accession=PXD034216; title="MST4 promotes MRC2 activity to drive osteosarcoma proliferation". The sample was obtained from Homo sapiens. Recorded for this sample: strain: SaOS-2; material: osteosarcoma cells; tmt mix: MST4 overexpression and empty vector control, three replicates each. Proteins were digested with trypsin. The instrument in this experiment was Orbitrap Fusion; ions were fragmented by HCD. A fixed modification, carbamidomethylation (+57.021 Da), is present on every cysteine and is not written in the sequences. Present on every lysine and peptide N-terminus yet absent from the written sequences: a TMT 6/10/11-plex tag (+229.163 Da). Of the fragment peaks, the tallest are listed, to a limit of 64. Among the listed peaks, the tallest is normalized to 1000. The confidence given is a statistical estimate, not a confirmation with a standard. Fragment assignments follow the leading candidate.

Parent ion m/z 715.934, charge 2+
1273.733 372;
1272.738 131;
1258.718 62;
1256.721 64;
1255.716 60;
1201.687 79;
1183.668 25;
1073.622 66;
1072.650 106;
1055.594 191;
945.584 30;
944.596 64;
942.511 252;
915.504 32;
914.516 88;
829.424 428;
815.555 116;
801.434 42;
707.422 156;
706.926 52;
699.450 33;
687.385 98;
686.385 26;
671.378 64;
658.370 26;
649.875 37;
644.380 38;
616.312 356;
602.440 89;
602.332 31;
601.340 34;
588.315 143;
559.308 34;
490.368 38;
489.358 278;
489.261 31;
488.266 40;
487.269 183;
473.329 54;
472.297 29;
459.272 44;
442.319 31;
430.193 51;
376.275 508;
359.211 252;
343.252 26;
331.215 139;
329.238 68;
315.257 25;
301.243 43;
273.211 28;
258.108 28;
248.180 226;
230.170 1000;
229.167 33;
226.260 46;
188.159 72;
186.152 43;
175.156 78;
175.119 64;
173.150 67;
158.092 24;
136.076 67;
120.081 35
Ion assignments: 230.170 is whole tag | 258.108 is int QE | 331.215 is a1 | 359.211 is b1 | 376.275 is y1 | 459.272 is a2 | 487.269 is b2 | 489.358 is y2 | 588.315 is a3 | 602.440 is y3 | 616.312 is b3 | 699.450 is y4-NH3 | 706.926 is p-H2O^2 | 707.422 is p-NH3^2 | 801.434 is a5 | 815.555 is y5 | 829.424 is b5 | 914.516 is a6 | 942.511 is b6 | 944.596 is y6 | 1055.594 is b7 | 1072.650 is y7
Interpretation: EQEVNILK, 99%
Modifications: only the fixed ones | Molecular formula: C58[13C]8H113N13[15N]2O19 | Protein match: Myosin-9 (MYH9, P35579) | Residues: 1166-1173 | Measured neutral mass: 1429.853 Da